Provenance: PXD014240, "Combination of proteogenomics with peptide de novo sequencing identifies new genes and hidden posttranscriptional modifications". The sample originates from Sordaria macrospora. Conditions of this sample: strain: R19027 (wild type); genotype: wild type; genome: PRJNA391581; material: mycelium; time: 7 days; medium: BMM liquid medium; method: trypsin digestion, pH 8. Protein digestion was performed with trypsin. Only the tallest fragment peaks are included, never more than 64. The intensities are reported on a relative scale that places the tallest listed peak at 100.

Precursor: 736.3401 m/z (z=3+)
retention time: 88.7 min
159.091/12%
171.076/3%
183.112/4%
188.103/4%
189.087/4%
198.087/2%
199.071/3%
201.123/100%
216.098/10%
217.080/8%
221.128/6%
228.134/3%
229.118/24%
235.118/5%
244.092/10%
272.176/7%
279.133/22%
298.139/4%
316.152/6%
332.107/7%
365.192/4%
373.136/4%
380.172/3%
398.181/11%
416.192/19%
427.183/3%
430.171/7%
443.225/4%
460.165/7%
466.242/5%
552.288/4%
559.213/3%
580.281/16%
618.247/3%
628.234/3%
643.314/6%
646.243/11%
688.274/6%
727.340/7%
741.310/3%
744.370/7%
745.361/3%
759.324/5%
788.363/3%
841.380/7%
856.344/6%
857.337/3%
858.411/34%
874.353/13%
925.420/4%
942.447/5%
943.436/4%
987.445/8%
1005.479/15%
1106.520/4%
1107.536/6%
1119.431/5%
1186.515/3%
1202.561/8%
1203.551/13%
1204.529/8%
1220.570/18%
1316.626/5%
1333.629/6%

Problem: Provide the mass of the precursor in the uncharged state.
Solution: Result 2205.998 Da; calc: (m/z − 1.00728) × 3.

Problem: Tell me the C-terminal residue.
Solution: Tyrosine, symbol Y.

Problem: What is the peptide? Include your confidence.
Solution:
1. DLSEDQWINTFNTNIHPY (confidence 99%)

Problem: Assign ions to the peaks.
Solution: a2 (201.123); y7 (858.411); b2 (229.118); y2 (279.133); y3 (416.192); y10 (1220.570); y8 (1005.479); y10-NH3 (1203.551); b7 (874.353); imm(W) (159.091); y3-H2O (398.181); NT internal (216.098); DQ internal (244.092); SE internal (217.080); y10-H2O (1202.561); b8 (987.445); SEDQ internal (460.165); y6 (744.370); SED internal (332.107); y7-NH3 (841.380); DQW internal (430.171); y6-NH3 (727.340); b7-H2O (856.344); b6 (688.274); b3 (316.152); y5 (643.314); y11 (1333.629); y11-NH3 (1316.626); TNIH internal (466.242); HP internal (235.118); b3-H2O (298.139); y9 (1106.520); NTNI internal (443.225); NT-CO internal (188.103); EDQ internal (373.136); SE-CO internal (189.087); NIH internal (365.192); b4-H2O (427.183); b7-NH3 (857.337); IN internal (228.134); EDQW internal (559.213); SE-H2O internal (199.071); NT-H2O internal (198.087)